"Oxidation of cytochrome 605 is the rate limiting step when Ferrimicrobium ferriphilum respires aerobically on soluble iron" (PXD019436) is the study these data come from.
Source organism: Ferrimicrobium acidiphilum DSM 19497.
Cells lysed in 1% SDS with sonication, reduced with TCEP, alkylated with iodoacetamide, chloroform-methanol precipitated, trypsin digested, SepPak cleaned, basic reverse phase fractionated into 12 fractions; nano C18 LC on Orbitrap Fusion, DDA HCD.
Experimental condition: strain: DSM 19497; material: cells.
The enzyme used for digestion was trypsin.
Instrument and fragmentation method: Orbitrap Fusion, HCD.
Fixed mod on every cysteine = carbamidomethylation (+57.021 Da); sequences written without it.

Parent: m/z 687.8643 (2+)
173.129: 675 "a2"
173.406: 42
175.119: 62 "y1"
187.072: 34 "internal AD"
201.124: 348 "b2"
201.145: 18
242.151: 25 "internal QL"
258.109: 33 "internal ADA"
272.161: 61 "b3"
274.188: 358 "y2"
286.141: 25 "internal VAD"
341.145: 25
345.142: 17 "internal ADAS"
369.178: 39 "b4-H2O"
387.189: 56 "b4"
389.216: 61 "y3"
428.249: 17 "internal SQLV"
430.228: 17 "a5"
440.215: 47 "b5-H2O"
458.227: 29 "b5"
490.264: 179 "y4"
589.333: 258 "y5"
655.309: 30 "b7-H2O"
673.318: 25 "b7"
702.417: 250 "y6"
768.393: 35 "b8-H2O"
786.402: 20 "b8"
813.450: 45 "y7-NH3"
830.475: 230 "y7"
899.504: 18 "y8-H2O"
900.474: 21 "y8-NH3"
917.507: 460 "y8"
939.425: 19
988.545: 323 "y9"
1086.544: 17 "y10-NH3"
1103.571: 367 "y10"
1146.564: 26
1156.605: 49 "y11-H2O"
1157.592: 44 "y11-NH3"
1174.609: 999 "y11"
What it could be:
1. TVADASQLVTDVR: 99%
Molecular formula: C57H99N17O22
Error: -0.7 ppm
Backbone bonds with an ion: 11 of 12
Species: Ferrimicrobium acidiphilum
Observed mass: 1373.714 Da
Residues whose order the peaks leave open: T1-V2